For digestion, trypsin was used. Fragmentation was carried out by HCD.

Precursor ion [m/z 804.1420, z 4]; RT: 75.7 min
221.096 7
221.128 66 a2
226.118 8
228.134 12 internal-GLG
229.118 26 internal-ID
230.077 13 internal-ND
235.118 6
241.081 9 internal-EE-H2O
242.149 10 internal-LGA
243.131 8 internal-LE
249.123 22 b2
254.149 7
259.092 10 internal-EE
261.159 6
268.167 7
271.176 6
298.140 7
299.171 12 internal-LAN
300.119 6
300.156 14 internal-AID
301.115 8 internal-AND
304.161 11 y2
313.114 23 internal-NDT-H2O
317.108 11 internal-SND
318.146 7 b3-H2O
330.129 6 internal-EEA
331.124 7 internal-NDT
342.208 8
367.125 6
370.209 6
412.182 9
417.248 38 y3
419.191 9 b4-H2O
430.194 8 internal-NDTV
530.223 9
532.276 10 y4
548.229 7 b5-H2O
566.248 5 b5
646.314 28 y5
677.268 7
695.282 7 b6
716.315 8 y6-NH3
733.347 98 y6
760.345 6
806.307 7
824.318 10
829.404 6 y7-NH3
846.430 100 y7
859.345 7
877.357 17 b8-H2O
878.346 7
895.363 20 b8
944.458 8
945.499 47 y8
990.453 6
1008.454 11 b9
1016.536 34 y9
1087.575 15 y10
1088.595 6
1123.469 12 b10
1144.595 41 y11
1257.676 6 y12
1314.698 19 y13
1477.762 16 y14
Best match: TFSTEEEAIDLANDTVYGLGAAVISNDLER
Probability: 0.99
Molecular formula: C138H217N35O53; Bond coverage: 19 of 29; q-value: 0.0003; Measured neutral mass: 3212.539 Da; Order not shown by the fragments: T1-F2, S3-E5, E7-A8, L11-V16, E29-R30